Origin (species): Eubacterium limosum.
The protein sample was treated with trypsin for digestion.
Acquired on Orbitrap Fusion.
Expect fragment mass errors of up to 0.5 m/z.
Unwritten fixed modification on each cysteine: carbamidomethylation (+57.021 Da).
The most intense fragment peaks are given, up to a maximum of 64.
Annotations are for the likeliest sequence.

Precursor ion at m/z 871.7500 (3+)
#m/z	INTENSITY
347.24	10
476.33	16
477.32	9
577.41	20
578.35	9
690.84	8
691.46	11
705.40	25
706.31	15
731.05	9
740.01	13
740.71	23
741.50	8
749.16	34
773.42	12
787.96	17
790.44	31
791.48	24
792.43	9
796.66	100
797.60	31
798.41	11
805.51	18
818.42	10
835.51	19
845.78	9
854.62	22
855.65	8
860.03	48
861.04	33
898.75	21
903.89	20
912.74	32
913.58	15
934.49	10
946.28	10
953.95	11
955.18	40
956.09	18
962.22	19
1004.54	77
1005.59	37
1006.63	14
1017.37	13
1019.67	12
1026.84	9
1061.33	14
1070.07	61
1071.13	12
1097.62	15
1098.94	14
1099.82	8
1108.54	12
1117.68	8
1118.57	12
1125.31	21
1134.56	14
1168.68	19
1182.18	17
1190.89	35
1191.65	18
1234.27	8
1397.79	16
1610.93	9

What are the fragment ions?
y3 (347.24) | y4 (476.33) | y5 (577.41) | y6 (705.40) | y7 (818.42) | y9 (1004.54) | y10 (1117.68) | y13^2 (731.05) | y16^2 (912.74) | y17^2 (962.22) | b6 (691.46) | b7 (790.44) | b13^2 (749.16) | b14^2 (805.51) | b16^2 (898.75) | b17^2 (955.18) | b21^2 (1190.89) | b7-NH3 (773.42) | b13-H2O^2 (740.01) | b14-H2O^2 (796.66) | y5 13C (578.35) | y9 13C (1005.59)

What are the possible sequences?
EAAQYQVDM(+15.99)TQNTIEGIQTEISK, firm, 99%

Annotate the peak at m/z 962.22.
Identity of m/z 962.22: y17^2 - the last 17 residues (VDMTQNTIEGIQTEISK), charge 2+.

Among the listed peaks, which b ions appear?
b6, b7, b13, b14, b16, b17 and b21.

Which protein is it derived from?
Peptidoglycan DD-metalloendopeptidase family protein (PTZ04_20090, A0ABT5UX61), residues 42 to 64 (shared; other genes: 2).

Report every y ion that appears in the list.
y3, y4, y5, y6, y7, y9, y10, y13, y16 and y17.